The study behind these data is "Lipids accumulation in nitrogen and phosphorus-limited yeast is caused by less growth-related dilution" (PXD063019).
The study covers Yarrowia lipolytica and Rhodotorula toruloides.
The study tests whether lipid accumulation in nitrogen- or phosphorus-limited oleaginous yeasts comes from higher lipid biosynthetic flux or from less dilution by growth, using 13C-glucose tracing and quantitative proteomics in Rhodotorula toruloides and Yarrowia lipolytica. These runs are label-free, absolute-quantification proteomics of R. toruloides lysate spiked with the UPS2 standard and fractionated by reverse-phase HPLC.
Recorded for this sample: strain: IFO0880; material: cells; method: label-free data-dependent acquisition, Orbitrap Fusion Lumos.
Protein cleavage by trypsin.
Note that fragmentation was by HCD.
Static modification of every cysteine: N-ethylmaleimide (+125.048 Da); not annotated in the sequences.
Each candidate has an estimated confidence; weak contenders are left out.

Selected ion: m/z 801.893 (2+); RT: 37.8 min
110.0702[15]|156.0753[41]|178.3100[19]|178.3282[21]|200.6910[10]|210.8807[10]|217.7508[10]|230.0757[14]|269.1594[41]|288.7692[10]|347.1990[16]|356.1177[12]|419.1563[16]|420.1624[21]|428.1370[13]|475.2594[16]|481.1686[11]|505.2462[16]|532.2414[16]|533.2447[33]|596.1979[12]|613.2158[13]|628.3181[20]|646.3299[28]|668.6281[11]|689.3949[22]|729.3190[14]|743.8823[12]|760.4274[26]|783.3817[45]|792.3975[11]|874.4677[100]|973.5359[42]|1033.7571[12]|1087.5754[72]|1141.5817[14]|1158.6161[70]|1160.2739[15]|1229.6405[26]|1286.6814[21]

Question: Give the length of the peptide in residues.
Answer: 16 amino acid residues.

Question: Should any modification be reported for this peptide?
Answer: No modifications to list.

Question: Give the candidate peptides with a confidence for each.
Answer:
#1 DNSGAANVNATLQTAR	confident, 99%

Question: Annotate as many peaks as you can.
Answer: 230.0757 b2, 347.1990 y3, 356.1177 b4-H2O, 428.1370 b5-NH3, 475.2594 y4, 613.2158 b7-NH3, 689.3949 y6, 729.3190 b8, 760.4274 y7, 874.4677 y8, 973.5359 y9, 1087.5754 y10, 1141.5817 y11-NH3, 1158.6161 y11, 1229.6405 y12, 1286.6814 y13

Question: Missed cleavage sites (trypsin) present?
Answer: Zero.